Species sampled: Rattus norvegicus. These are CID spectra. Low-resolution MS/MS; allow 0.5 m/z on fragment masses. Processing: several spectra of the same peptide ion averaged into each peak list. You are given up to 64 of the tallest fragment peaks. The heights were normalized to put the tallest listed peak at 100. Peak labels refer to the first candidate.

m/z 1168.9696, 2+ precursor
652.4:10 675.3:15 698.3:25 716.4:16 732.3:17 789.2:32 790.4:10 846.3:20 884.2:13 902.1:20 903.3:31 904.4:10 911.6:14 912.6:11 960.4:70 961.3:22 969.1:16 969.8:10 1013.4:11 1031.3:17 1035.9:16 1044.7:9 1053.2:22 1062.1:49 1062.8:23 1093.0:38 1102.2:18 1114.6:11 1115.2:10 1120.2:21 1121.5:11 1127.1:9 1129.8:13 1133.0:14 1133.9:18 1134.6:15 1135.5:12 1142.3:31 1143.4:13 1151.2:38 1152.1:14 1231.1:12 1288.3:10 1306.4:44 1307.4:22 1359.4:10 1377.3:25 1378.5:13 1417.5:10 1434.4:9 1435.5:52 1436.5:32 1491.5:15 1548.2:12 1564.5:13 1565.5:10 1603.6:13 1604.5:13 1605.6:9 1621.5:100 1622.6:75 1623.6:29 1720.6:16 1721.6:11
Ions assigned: [(675.3, "y7"), (732.3, "y8 +G"), (789.2, "y9 +G"), (846.3, "y10 +G"), (903.3, "y11 +G"), (960.4, "y12 +G"), (1120.2, "y13 +C(cam)"), (1306.4, "y15 +EG"), (1435.5, "y16 +E"), (1564.5, "y17 +E"), (1621.5, "y18 +G"), (1720.6, "y19 +V"), (1062.1, "y22^2+ +WDT"), (1031.3, "b9"), (1377.3, "b12 +EGC(cam)"), (1434.4, "b13 +G"), (1491.5, "b14 +G"), (698.3, "b6-18"), (884.2, "b8-18"), (1013.4, "b9-18"), (1142.3, "b10-18"), (1359.4, "b12-18"), (904.4, "y11 M+1"), (961.3, "y12 M+1"), (1143.4, "b10-18 M+1"), (1307.4, "y15 M+1"), (1378.5, "b12 M+1"), (1436.5, "y16 M+1"), (1565.5, "y17 M+1"), (1622.6, "y18 M+1"), (1721.6, "y19 M+1")]
Interpretation: DVWDTVGEEEGC(cam)GGGGGGGEEGAR, 0.99
Theoretical neutral mass: 2335.9247 Da; Intensity explained: 62%; Protein's organism: Rattus norvegicus